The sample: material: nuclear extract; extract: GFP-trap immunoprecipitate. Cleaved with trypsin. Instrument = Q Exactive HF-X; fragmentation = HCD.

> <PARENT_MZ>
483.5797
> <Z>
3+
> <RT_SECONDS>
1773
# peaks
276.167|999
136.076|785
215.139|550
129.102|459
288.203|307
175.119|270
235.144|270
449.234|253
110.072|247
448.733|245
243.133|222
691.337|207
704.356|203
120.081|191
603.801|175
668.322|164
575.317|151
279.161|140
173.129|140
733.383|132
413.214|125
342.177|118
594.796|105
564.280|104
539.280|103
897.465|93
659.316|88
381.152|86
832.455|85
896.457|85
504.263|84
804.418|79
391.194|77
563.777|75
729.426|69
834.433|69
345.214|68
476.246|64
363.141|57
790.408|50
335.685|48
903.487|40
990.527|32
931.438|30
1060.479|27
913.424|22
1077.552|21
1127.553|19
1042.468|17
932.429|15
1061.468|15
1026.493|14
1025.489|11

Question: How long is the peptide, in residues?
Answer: It has 13 residues.

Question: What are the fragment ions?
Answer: y1 +R = 175.119; y2 +T = 276.167; y3 +D = 391.194; y5 +AL = 575.317; y6 +E = 704.356; y7 +K = 832.455; y8 +A = 903.487; y9 +S = 990.527; y10 +S = 1077.552; y10++ = 539.280; y11++ +E = 603.801; y12++ +E = 668.322; b2 +LE = 243.133; y11-H2O++ = 594.796; y12-H2O++ = 659.316; a2 = 215.139

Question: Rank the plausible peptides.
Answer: {"LEESSAKEALDTR": "almost certain, 99%"}

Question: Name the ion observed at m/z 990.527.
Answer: For m/z 990.527, the assignment is y9: the last 9 residues (SAKEALDTR), charge 1+.